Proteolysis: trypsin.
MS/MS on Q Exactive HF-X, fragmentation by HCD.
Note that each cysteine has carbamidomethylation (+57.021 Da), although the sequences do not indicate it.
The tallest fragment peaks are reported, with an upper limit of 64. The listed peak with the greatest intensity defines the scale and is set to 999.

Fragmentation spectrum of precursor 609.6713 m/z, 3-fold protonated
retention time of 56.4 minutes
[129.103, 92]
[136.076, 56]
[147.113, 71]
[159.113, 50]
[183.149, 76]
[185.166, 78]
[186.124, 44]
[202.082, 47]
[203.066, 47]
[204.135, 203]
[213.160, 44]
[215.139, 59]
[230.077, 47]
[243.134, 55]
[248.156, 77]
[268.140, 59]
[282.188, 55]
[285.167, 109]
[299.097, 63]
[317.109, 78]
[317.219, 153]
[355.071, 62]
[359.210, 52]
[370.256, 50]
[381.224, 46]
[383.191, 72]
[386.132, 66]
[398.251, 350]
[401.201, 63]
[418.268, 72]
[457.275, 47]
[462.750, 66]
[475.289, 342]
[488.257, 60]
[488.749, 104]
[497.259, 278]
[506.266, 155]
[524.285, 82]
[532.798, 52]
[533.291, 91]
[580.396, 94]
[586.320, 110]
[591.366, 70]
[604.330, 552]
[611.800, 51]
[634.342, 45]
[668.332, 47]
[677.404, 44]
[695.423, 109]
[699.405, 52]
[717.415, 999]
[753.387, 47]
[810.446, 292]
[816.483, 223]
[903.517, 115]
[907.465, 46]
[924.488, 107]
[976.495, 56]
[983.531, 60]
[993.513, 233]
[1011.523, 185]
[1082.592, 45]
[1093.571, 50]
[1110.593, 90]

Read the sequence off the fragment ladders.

At charge 3+, a precursor m/z of 609.6713 gives a neutral mass of 1825.992 Da.

Reading from the C-terminal end, the y series starts at water plus a proton (19.018):
y1 147.113: +128.095 = K
y2 204.135: +57.022 = G
y3 317.219: +113.084 = L/I
y4 418.268: +101.049 = T
y5 475.289: +57.021 = G
y6 604.330: +129.041 = E
y7 717.415: +113.085 = L/I
y8 816.483: +99.068 = V
y9 903.517: +87.034 = S
Going from the last y ion to the whole peptide (MH+): 923.48 = a gap, not read here

b series from the N-terminal end, starting value H+ (1.007):
b2 285.167: +284.160 = possibly Q + R
b3 398.251: +113.084 = L/I
b ion 695.423: +297.172 = a gap, not read here
b ion 810.446: +115.023 = D
b ion 924.488: +114.042 = N
b ion 1011.523: +87.035 = S
b ion 1110.593: +99.070 = V

Partial sequence: <gap 284.160>L<gap 297.172>DNSVLEGTLGK. I and L are not distinguished.

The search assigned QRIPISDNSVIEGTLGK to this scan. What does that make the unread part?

284.160 = QR (calculated 284.160)
297.172 = PIS (calculated 297.169)
Peptide mass: 1825.990 Da (calculated).

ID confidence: near certain, 99%
Peak annotations: y(1) at 147.113; y(2) at 204.135; y(3) at 317.219; y(3) 2+ at 159.113; y(4) at 418.268; y(5) at 475.289; y(6) at 604.330; y(7) at 717.415; y(7) 2+ at 359.210; y(8) at 816.483; y(9) at 903.517; b(2) at 285.167; b(3) at 398.251; b(4) 2+ at 248.156; b(6) at 695.423; b(7) at 810.446; b(8) at 924.488; b(8) 2+ at 462.750; b(9) at 1011.523; b(9) 2+ at 506.266; b(10) at 1110.593; y(1)-H2O at 129.103; y(2)-H2O at 186.124; y(5)-H2O at 457.275; y(6)-H2O at 586.320; y(7)-H2O at 699.405; b(2)-NH3 at 268.140; b(3)-NH3 at 381.224; b(5)-NH3 at 591.366; b(6)-H2O at 677.404; b(8)-NH3 at 907.465; b(9)-H2O at 993.513; b(9)-H2O 2+ at 497.259; b(10)-NH3 at 1093.571; a(3) at 370.256; a(9) at 983.531; a(10) at 1082.592; internal VI-CO at 185.166; internal NS at 202.082; internal SD at 203.066; internal VI at 213.160; internal TL at 215.139; internal DN at 230.077; internal IE at 243.134; internal SDN-H2O at 299.097; internal SDN at 317.109; internal IEGT at 401.201